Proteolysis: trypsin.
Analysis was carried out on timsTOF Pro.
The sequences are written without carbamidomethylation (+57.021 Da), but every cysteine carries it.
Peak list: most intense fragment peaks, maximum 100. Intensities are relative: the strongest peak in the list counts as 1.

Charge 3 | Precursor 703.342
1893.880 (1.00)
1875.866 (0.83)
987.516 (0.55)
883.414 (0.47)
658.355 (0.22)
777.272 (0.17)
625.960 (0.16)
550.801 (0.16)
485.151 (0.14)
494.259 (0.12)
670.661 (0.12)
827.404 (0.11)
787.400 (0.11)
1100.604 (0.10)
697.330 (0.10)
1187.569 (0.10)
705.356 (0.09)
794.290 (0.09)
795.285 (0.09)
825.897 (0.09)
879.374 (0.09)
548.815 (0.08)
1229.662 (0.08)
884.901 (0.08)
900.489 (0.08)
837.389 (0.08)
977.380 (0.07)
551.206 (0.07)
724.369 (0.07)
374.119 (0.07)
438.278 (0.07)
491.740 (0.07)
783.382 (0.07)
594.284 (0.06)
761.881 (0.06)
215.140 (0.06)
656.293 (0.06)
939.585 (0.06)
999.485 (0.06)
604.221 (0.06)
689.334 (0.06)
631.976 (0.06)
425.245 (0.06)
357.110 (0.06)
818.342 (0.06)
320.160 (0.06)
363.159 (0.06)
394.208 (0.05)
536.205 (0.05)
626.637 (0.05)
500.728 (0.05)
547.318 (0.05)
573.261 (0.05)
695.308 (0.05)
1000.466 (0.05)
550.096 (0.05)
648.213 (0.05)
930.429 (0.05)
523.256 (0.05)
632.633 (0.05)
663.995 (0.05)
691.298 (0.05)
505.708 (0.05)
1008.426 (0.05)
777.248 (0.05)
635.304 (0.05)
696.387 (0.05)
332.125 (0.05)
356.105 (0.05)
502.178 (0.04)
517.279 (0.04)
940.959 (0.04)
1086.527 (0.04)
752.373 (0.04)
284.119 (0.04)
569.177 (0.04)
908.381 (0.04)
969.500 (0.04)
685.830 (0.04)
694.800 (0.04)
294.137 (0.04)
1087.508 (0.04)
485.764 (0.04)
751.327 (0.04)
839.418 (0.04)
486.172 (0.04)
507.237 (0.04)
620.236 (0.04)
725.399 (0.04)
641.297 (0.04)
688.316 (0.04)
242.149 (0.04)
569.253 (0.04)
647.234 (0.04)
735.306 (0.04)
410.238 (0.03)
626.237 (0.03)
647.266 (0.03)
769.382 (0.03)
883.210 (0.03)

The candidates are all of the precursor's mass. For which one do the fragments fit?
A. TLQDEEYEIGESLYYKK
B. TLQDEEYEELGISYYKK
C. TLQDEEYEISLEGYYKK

TLQDEEYEISLEGYYKK, listed as C. b and y ions matched to peaks: 12 for A, 10 for B and 16 for C.

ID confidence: 99%
Explained peaks: 215.140 [b2], 242.149 [internal LQ], 374.119 [internal DEE], 394.208 [y6^2+], 438.278 [y3], 494.259 [y8^2+], 502.178 [internal QDEE], 550.801 [y9^2+], 569.253 [b5-H2O], 658.355 [y5], 697.330 [p-H2O^3+], 752.373 [y12-H2O^2+], 769.382 [y6-H2O], 787.400 [y6], 825.897 [y13^2+], 879.374 [b7], 883.414 [y14^2+], 900.489 [y7], 969.500 [y8-H2O], 987.516 [y8], 1008.426 [b8], 1100.604 [y9], 1229.662 [y10], 1875.866 [y15-H2O], 1893.880 [y15]